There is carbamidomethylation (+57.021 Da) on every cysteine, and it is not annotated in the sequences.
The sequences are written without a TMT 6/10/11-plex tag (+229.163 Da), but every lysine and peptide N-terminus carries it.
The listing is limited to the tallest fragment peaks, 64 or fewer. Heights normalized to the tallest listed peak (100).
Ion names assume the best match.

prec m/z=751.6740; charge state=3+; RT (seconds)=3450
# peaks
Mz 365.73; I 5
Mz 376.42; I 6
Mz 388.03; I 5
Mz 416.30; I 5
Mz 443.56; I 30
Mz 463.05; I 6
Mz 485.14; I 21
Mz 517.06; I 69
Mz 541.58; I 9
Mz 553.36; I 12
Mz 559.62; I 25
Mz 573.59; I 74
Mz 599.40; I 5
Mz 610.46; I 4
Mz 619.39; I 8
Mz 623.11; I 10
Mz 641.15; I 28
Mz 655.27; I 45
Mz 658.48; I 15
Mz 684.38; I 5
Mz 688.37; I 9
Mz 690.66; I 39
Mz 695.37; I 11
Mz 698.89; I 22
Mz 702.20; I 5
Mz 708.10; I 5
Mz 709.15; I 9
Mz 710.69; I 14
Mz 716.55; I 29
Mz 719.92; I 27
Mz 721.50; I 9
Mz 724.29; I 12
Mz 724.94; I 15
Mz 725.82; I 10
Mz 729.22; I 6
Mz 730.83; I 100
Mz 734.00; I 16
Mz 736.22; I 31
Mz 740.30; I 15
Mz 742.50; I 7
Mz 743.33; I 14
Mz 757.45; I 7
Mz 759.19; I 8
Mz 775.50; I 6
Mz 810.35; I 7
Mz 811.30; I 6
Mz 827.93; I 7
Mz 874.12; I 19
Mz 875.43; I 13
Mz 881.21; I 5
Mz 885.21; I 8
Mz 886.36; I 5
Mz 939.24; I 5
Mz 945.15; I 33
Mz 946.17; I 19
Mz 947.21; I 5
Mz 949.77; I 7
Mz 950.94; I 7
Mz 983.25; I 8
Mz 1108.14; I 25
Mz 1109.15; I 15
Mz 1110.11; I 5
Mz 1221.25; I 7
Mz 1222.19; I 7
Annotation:
759.19 y5
874.12 y6 +D
945.15 y7 +A
1108.14 y8 +Y
1221.25 y9 +L
416.30 b2 +SV
553.36 b3 +H
757.45 b5 +GF
885.21 b6 +Q
443.56 b6 2+
517.06 b7 2+ +M(+15.99)
573.59 b8 2+ +L
655.27 b9 2+ +Y
690.66 b10 2+ +A
827.93 b12 2+ +DC
388.03 a2
729.22 a5
886.36 b6 isotope
946.17 y7 isotope
1109.15 y8 isotope
1222.19 y9 isotope
Match: SVHGFQM(+15.99)LYADCYM(+15.99)NR
Estimated probability: 0.99
Alternatives: none found
Bonds covered: 10 of 15; Measured neutral mass: 2252.000 Da; Order not shown by the fragments: S1-V2, G4-F5, Y13-R16

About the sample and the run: Taxon: Homo sapiens. Recorded for this sample: run type: fraction series; material: hiPSC-derived pancreatic endocrine cells and adult pancreatic islets (mixed in TMT pool); extract: basic pH reversed-phase peptide fraction. The proteins were cleaved with trypsin. The peptide ions were fragmented by CID; the mass spectrometer was Orbitrap Fusion. Fragments were measured at unit resolution, so match them within 0.5 m/z.